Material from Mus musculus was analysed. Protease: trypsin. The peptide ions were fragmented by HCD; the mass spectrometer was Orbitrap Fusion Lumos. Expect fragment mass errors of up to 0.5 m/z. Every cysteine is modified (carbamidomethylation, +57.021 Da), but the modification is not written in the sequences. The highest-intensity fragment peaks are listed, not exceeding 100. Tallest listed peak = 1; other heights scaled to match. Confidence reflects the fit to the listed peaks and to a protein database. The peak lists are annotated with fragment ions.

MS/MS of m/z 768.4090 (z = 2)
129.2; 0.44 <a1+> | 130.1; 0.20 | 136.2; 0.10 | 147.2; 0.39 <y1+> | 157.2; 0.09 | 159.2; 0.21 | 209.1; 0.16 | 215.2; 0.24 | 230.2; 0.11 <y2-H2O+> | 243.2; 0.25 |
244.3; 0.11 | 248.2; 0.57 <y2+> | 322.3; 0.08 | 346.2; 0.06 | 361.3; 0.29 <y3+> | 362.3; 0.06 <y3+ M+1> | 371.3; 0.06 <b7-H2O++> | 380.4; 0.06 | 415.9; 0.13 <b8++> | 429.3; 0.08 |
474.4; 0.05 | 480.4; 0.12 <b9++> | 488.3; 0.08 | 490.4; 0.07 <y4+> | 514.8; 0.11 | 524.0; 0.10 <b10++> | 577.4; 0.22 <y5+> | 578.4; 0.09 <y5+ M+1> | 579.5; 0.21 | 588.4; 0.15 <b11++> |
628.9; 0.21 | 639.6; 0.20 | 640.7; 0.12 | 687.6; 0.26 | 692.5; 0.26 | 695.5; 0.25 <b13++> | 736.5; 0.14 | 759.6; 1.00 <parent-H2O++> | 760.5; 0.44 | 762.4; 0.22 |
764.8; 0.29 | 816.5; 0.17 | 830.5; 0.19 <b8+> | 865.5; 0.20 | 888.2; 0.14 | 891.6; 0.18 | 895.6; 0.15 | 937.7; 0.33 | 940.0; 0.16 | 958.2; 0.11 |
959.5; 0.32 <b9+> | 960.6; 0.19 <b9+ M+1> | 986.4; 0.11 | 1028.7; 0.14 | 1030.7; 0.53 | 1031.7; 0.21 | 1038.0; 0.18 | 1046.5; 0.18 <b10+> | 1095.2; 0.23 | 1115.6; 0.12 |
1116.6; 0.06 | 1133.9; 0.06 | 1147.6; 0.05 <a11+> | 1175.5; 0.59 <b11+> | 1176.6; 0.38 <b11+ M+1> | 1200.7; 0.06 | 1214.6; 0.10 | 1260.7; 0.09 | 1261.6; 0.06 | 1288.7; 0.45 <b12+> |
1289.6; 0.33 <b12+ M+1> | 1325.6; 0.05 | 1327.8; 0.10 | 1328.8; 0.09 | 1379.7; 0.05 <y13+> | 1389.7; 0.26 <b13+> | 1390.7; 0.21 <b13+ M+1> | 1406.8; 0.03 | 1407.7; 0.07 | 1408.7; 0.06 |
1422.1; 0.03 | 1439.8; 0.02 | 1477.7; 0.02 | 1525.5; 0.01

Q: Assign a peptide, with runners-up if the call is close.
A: RSMGLTLAESELTK
ID confidence: 98%
Next best: none

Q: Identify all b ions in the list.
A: b8, b9, b10, b11, b12 and b13.

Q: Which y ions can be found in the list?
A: y1, y2, y3, y4, y5 and y13.

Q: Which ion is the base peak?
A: m/z 759.6 = parent-H2O++; the whole peptide after loss of water.

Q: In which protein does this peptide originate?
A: Rho guanine nucleotide exchange factor 12 (Arhgef12, Q8R4H2), residues 487 to 500.